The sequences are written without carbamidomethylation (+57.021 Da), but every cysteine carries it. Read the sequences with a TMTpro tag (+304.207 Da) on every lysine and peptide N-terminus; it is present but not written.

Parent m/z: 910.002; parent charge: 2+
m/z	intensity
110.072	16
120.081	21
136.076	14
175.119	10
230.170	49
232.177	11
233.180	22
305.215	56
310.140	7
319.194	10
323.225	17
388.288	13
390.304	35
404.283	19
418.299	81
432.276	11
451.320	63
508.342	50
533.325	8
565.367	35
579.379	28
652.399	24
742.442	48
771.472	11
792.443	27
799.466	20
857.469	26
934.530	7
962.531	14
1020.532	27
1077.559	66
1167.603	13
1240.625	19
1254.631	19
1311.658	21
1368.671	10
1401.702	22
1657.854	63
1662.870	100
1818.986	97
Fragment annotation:
451.32  y1+ +K
508.34  y2+ +G
579.38  y3+ +A
742.44  y4+ +Y
857.47  y5+ +D
1020.53  y6+ +Y
1167.60  y7+ +F
1254.63  y8+ +S
1401.70  y9+ +F
418.30  b1+ +L
565.37  b2+ +F
652.40  b3+ +S
799.47  b4+ +F
962.53  b5+ +Y
1077.56  b6+ +D
1240.63  b7+ +Y
1311.66  b8+ +A
1368.67  b9+ +G
390.30  a1+
771.47  a4+
934.53  a5+
1818.99  precursor+
120.08  immonium F
136.08  immonium Y
305.22  cleaved tag
ID: LFSFYDYAGK (very strong)
Modified residues: only the fixed ones
Chemical formula: C76[13C]14H129N13[15N]4O22
Theoretical neutral mass: 1817.9849 Da
Explained intensity: 68%
Species: Python bivittatus
Precursor neutral mass: 1817.989 Da
Residues the ladder does not order: none

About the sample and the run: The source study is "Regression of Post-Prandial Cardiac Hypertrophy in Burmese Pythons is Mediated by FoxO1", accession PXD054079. The sample material stems from Python bivittatus. Recorded for this sample: material: heart ventricle tissue; mixed: pooled feeding timepoints (TMT multiplex). Proteins were subjected to digestion with trypsin. Acquisition instrument: Q Exactive HF-X. Multiply charged fragments may be listed at their singly charged m/z, since the data were charge-deconvoluted.